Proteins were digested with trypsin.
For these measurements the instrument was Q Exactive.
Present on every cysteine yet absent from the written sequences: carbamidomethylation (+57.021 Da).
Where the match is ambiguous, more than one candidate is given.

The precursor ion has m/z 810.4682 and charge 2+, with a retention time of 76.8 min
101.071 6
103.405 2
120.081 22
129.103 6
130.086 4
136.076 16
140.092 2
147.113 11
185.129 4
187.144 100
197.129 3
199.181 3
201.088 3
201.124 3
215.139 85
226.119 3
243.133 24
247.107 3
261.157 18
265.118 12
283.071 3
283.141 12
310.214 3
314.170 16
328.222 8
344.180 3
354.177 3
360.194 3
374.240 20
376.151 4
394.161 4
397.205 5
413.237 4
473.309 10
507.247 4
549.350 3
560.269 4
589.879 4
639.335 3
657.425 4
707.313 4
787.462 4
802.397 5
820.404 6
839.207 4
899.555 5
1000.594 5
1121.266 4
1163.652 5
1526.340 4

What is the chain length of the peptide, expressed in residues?
The peptide has 14 residues.

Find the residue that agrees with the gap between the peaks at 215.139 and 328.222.
The residue matching the gap of 113.083 is leucine or isoleucine (L/I), residue mass 113.084.

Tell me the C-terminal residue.
That is lysine (K).

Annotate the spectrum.
147.113 y_1 +K | 261.157 y_2 +N | 374.240 y_3 +L | 473.309 y_4 +V | 657.425 y_6 +AL | 899.555 y_8 +IE | 1000.594 y_9 +T | 1163.652 y_10 +Y | 215.139 b_2 +TL | 328.222 b_3 +I | 129.103 y_1-H2O | 130.086 y_1-NH3 | 197.129 b_2-H2O | 310.214 b_3-H2O | 187.144 a_2 | 185.129 internal AL | 201.088 internal EA | 243.133 internal IE | 247.107 internal YT-H2O | 265.118 internal YT | 314.170 internal IEA | 344.180 internal TIE | 376.151 internal EYT-H2O | 394.161 internal EYT | 413.237 internal EALV | 507.247 internal IEYT | 136.076 immonium Y

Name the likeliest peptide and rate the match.
1. TLIEYTIEALVLNK (99%)